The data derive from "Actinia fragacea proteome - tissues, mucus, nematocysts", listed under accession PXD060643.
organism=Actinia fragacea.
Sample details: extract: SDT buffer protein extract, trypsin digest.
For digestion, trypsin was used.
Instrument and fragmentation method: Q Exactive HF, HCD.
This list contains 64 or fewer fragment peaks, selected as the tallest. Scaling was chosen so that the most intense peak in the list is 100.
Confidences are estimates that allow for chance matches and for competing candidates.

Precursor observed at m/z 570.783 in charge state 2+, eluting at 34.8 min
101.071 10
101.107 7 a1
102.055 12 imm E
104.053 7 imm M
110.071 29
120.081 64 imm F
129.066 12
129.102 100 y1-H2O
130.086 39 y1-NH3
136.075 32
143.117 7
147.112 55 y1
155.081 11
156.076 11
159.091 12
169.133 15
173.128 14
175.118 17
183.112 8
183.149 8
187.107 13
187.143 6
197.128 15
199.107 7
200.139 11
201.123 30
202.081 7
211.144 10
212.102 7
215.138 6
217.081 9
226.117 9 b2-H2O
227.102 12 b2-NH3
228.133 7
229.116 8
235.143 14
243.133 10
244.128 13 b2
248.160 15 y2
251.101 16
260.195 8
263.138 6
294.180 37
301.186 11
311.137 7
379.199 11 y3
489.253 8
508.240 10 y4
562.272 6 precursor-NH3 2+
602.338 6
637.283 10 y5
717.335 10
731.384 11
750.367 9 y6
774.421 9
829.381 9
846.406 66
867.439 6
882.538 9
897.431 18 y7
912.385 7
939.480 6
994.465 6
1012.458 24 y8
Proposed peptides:
1. KDFLEEMTK (confidence 99%)
Intensity explained: 42%; Bonds covered: 8 of 8; Protein: TOM1-like protein 2 isoform X1 (LOC116306054, A0A6P8IXP1); Order not shown by the fragments: none